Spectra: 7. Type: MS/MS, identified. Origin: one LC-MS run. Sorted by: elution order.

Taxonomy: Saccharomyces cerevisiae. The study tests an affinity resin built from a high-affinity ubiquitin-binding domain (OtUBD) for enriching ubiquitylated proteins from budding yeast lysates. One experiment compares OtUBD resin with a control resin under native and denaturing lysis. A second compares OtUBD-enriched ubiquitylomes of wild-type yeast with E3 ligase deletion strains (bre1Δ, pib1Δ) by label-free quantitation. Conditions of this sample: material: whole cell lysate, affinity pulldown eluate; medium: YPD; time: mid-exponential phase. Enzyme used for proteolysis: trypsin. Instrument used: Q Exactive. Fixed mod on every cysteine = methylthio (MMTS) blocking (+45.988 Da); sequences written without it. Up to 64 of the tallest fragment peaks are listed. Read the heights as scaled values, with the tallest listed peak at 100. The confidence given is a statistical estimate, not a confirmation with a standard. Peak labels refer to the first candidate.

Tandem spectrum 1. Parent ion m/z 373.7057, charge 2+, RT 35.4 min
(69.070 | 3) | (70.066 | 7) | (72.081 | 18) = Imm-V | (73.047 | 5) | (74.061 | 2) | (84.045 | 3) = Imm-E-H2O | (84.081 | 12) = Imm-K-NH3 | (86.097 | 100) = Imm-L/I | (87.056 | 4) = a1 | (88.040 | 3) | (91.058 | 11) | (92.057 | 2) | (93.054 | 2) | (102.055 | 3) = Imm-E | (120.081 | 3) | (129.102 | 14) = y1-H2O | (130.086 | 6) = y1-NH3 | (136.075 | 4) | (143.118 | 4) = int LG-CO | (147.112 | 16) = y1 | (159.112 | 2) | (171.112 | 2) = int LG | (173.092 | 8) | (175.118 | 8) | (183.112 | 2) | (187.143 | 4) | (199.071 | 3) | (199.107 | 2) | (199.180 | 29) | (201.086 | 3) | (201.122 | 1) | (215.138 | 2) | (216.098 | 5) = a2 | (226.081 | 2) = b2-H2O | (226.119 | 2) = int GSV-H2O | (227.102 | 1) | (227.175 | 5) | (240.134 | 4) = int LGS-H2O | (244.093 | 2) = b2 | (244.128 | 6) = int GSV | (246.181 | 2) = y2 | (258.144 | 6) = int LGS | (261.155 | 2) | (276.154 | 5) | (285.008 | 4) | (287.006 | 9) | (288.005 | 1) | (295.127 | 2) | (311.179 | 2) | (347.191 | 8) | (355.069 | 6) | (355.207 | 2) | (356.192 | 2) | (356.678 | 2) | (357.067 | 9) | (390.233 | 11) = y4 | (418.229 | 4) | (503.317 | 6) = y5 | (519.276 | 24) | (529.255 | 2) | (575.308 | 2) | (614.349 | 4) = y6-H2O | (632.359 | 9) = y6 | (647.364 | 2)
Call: NELGSVK
Chance of being right: 98%
PTMs: none; Molecular formula: C31H55N9O12; Intensity explained: 55%; Measured neutral mass: 745.397 Da; Stretches of unproven order: G4-S5

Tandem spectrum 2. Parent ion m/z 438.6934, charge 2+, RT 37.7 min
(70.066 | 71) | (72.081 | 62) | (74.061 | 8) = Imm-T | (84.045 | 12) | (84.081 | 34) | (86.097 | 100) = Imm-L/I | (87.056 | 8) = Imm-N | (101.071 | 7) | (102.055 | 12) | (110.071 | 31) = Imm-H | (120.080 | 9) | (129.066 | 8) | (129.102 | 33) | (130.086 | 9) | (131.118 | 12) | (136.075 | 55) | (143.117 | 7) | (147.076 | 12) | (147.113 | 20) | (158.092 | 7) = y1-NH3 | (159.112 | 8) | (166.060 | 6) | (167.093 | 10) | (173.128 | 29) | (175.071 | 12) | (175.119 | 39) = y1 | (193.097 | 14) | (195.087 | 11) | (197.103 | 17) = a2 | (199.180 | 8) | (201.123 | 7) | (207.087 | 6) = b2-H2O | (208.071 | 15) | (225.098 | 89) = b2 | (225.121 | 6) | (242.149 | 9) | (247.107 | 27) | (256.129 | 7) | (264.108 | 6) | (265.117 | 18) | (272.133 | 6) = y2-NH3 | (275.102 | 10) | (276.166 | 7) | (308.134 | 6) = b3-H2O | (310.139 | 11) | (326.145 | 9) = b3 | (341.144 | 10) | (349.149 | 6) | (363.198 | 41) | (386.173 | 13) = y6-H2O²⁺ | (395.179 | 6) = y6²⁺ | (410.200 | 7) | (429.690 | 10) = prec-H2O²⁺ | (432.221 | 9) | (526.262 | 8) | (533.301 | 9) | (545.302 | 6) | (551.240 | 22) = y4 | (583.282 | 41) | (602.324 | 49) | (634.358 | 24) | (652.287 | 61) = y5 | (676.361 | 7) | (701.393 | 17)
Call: SHTLCNR
Chance of being right: 98%
PTMs: only the fixed ones; Molecular formula: C33H57N13O11S2; Intensity explained: 35%; Measured neutral mass: 875.372 Da; Stretches of unproven order: L4-N6

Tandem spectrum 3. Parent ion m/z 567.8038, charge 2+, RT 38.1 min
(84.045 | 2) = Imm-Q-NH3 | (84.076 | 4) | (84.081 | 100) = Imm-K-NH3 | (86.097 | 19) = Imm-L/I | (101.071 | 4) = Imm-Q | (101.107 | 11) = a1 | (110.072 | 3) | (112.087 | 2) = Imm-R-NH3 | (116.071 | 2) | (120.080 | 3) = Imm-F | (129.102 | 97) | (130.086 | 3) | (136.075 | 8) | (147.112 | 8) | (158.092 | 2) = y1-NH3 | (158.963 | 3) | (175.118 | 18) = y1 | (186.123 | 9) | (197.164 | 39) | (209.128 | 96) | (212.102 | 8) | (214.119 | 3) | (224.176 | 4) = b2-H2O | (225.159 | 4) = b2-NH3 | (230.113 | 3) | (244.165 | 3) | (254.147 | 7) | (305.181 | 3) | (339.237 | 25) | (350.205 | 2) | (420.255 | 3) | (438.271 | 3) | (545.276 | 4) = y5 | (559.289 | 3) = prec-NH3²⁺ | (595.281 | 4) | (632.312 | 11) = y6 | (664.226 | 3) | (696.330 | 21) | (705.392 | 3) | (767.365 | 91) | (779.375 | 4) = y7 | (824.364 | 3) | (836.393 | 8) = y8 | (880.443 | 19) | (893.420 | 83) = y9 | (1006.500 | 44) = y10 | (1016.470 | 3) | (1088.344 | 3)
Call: KLGGFSGQGQR
Chance of being right: 99%
PTMs: none; Molecular formula: C48H79N17O15; Intensity explained: 41%; Measured neutral mass: 1133.593 Da; Stretches of unproven order: G7-Q10

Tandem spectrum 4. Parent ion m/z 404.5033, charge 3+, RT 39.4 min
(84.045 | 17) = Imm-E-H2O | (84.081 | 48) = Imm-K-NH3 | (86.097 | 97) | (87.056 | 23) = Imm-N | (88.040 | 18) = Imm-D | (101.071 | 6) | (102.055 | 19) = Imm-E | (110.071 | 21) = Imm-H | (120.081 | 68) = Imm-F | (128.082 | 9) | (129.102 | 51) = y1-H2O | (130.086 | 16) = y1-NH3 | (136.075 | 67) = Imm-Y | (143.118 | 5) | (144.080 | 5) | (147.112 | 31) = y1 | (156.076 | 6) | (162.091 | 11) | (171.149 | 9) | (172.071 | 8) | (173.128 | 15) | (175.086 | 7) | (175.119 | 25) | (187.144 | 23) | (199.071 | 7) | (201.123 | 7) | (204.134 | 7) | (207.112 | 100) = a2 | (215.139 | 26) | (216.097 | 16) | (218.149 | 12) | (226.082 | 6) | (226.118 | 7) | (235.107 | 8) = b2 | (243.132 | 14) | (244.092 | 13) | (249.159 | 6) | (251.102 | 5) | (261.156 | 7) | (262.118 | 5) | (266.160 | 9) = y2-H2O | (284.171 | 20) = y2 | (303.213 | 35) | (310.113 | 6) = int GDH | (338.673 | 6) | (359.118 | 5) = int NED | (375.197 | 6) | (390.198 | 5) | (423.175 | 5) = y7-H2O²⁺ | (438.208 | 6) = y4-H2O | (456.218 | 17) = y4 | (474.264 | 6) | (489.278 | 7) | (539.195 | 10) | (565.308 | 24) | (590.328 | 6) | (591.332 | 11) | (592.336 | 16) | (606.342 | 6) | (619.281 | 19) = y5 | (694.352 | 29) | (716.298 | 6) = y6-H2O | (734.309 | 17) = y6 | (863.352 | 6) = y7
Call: SFNEDYGDHK
Chance of being right: 99%
PTMs: none; Molecular formula: C52H70N14O20; Intensity explained: 53%; Measured neutral mass: 1210.488 Da; Stretches of unproven order: S1-F2, G7-D8

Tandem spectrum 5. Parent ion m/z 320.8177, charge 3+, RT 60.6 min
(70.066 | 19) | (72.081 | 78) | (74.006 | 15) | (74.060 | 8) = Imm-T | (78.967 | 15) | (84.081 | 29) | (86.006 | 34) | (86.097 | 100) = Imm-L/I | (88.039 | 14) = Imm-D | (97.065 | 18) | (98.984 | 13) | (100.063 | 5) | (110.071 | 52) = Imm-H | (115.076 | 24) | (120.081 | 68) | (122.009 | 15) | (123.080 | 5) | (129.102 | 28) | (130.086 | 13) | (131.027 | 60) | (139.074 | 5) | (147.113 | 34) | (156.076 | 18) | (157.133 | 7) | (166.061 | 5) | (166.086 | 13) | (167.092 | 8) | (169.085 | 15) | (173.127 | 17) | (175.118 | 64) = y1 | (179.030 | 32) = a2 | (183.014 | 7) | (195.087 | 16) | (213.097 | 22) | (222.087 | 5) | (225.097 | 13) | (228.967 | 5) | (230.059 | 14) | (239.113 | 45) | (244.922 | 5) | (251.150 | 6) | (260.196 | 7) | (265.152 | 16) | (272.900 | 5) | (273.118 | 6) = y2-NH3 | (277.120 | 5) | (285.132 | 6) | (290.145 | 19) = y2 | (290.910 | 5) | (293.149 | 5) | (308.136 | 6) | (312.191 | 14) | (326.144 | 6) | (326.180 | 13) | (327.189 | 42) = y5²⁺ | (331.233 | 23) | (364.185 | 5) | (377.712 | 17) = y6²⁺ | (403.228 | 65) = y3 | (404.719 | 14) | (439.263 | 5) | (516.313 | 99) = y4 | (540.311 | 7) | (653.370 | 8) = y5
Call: GCTHILDR
Chance of being right: 99%
PTMs: only the fixed ones; Molecular formula: C38H65N13O12S2; Intensity explained: 38%; Measured neutral mass: 959.431 Da; Stretches of unproven order: G1-C2

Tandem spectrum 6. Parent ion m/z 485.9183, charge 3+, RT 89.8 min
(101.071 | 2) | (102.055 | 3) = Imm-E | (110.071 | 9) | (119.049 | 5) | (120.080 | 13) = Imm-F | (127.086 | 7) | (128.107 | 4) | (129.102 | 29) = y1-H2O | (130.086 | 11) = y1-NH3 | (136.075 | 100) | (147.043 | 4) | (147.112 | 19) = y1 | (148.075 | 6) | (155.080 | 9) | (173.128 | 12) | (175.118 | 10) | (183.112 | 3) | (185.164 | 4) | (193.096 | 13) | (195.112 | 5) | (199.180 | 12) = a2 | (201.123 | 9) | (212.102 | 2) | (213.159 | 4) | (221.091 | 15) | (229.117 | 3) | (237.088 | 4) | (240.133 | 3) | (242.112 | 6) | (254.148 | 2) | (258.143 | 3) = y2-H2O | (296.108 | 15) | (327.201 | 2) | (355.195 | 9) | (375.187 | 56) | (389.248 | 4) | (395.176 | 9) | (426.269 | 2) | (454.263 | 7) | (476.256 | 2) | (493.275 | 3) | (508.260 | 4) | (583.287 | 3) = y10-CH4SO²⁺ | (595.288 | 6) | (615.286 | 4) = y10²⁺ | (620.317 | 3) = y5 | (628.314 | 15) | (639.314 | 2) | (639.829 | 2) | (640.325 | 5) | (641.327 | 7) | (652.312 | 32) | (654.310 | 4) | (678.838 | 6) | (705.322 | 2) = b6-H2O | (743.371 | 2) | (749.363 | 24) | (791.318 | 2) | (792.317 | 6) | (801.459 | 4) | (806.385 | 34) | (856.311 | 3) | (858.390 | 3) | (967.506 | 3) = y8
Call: LLDM[Oxidation]SFIKDTEK
Chance of being right: 90%
PTMs: oxidation on M4; Molecular formula: C64H106N14O22S; Intensity explained: 17%; Measured neutral mass: 1454.733 Da; Stretches of unproven order: D3-M4, S5-I7, K8-E11

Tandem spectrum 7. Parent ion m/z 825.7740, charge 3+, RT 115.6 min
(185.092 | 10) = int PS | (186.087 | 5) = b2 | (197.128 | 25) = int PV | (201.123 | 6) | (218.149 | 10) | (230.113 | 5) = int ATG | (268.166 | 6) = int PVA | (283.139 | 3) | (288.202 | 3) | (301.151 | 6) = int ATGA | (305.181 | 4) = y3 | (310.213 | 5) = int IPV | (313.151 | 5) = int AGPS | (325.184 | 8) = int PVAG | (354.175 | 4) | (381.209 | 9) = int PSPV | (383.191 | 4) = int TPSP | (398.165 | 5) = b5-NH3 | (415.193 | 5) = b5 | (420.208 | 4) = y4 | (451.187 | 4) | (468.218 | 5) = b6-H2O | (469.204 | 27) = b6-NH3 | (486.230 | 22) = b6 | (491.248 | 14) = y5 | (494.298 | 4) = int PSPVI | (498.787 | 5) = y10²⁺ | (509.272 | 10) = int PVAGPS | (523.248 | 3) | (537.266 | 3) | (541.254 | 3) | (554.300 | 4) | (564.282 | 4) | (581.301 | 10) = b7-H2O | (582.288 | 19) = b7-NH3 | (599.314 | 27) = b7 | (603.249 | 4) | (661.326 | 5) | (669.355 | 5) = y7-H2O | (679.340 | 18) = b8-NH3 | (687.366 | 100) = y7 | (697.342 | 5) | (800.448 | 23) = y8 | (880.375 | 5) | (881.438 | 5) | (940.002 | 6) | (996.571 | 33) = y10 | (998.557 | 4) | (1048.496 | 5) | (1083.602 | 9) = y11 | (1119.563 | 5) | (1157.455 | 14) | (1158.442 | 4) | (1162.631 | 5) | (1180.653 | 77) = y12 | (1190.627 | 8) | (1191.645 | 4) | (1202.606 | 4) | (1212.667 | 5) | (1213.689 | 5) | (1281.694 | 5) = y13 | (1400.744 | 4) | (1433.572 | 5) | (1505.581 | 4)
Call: NATGAAIPVAGPSSTPSPVIPVADASK
Chance of being right: 99%
PTMs: none; Molecular formula: C108H179N29O37; Intensity explained: 77%; Measured neutral mass: 2474.300 Da; Stretches of unproven order: N1-A2, T3-A5, P8-S14, P18-V19, P21-V22, A25-K27